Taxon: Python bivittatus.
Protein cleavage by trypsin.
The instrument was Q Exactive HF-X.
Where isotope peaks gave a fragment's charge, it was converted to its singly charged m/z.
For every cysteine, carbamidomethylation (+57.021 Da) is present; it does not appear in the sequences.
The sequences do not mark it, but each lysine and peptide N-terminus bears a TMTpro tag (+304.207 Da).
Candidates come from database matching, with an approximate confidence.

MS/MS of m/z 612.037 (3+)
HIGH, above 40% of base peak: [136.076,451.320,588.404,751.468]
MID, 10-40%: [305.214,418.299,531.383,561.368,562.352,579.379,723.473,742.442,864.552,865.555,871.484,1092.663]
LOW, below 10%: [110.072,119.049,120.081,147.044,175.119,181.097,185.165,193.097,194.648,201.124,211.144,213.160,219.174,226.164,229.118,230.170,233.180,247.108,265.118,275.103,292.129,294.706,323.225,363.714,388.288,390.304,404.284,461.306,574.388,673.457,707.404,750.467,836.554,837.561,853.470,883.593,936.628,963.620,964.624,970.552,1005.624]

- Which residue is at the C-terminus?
  Residue: lysine (K).

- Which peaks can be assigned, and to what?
  751.468 = b4, 136.076 = Y immonium, 451.320 = y1, 588.404 = b3, 865.555 = b5 isotope, 864.552 = b5, 579.379 = y2, 562.352 = y2-NH3, 742.442 = y3, 418.299 = b1, 723.473 = a4, 871.484 = y4, 531.383 = b2, 1092.663 = b7, 305.214 = whole tag, 561.368 = y2-H2O, 390.304 = a1, 229.118 = internal VE, 853.470 = y4-H2O, 292.129 = internal YQ, 963.620 = b6, 185.165 = internal LV-CO, 201.124 = internal VE-CO, 970.552 = y5, 213.160 = internal LV, 836.554 = a5, 226.164 = y1^2+

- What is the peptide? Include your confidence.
  IIGYLVEYQK (very high, 99%)

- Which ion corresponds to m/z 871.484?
  The identity of the m/z 871.484 peak is y4: the last 4 residues (EYQK), charge 1+.